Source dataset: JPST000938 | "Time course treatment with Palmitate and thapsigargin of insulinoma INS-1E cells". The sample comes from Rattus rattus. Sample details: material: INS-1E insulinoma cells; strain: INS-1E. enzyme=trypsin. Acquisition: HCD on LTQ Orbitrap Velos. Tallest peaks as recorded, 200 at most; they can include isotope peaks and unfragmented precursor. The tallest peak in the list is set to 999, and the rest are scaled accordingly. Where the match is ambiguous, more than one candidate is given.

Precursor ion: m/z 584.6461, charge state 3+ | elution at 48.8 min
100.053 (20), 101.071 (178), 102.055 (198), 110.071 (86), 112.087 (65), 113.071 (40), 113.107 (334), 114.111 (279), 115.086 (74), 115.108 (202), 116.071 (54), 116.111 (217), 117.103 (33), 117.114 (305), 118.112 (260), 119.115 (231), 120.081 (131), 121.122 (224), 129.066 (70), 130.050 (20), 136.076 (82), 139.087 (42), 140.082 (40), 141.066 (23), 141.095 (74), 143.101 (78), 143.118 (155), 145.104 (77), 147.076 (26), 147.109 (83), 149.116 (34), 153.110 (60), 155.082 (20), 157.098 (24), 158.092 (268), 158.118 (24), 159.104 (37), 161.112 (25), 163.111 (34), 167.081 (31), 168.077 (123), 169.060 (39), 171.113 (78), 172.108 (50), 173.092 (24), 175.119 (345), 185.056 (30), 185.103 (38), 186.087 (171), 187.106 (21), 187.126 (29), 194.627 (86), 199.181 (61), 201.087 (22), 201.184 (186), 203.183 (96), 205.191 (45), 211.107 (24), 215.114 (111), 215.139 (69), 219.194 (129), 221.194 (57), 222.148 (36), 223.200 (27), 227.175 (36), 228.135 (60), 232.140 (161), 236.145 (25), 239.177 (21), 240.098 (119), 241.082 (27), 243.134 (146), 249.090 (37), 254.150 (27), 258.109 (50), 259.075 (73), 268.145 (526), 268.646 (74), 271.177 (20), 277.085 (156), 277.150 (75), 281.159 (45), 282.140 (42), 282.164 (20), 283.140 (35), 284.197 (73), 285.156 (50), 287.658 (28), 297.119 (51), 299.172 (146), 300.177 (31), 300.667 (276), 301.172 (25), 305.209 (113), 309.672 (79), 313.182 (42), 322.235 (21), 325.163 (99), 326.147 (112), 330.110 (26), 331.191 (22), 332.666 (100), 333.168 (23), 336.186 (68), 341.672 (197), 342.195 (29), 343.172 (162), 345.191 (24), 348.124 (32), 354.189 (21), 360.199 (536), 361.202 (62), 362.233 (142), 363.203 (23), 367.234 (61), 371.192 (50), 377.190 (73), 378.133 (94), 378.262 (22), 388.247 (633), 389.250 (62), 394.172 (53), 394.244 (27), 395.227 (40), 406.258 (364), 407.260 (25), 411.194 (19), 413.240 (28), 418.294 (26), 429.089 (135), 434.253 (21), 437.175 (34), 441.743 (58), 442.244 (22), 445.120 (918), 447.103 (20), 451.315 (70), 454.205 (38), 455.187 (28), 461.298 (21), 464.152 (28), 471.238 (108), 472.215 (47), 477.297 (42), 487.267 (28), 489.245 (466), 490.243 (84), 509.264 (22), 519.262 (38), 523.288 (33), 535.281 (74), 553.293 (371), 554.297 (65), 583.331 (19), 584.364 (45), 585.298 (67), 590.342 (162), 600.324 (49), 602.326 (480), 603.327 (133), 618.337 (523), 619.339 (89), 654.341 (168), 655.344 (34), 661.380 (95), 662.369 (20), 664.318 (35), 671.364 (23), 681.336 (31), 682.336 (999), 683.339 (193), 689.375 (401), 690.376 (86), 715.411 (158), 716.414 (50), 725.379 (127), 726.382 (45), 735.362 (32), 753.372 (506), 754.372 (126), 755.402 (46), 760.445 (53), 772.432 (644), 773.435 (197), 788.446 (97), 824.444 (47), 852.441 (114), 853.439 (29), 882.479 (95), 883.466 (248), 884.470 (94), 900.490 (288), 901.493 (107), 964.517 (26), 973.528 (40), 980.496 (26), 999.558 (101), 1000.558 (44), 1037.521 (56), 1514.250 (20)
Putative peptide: (+304.21)-TM(+15.99)EAVQGLLEQGR
Confidence: 99%
Monoisotopic mass: 1750.9190 Da | Error: -1.5 ppm | Intensity explained: 64% | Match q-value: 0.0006 | Measured neutral mass: 1750.916 Da | Order not shown by the fragments: none
Assignments:
175.119: y1
232.140: y2
360.199: y3
489.245: y4
602.326: y5
715.411: y6
772.432: y7
900.490: y8
999.558: y9
600.324: y11²⁺
406.258: b1
553.293: b2
682.336: b3
753.372: b4
852.441: b5
980.496: b6
1037.521: b7
158.092: y1-NH3
215.114: y2-NH3
343.172: y3-NH3
471.238: y4-H2O
472.215: y4-NH3
755.402: y7-NH3
882.479: y8-H2O
883.466: y8-NH3
441.743: y8-H2O²⁺
535.281: b2-H2O
618.337: b3-CH4SO
689.375: b4-CH4SO
735.362: b4-H2O
788.446: b5-CH4SO
973.528: b7-CH4SO
378.262: a1
654.341: a3
725.379: a4
824.444: a5
143.118: internal AV-CO
171.113: internal AV
173.092: internal EA-CO
186.087: internal QG
199.181: internal LL-CO
201.087: internal EA
215.139: internal LE-CO
227.175: internal LL
228.135: internal VQ
240.098: internal EQ-H2O
243.134: internal LE
249.090: internal M(+15.99)E-CO
258.109: internal EQ
259.075: internal M(+15.99)E-H2O
277.085: internal M(+15.99)E
284.197: internal GLL
285.156: internal VQG
299.172: internal AVQ
330.110: internal M(+15.99)EA-H2O
348.124: internal M(+15.99)EA
371.192: internal LEQ
413.240: internal GLLE
101.071: imm Q
102.055: imm E
112.087: imm R-NH3
305.209: cleaved tag
113.107: tag reporter
114.111: tag reporter
115.108: tag reporter
116.111: tag reporter
117.103: tag reporter
117.114: tag reporter
118.112: tag reporter
119.115: tag reporter
121.122: tag reporter
300.177: internal AVQ 13C
361.202: y3 13C
407.260: b1 13C
442.244: y8-H2O²⁺ 13C
490.243: y4 13C
554.297: b2 13C
603.327: y5 13C
619.339: b3-CH4SO 13C
655.344: a3 13C
683.339: b3 13C
690.376: b4-CH4SO 13C
716.414: y6 13C
726.382: a4 13C
754.372: b4 13C
773.435: y7 13C
853.439: b5 13C
884.470: y8-NH3 13C
901.493: y8 13C
1000.558: y9 13C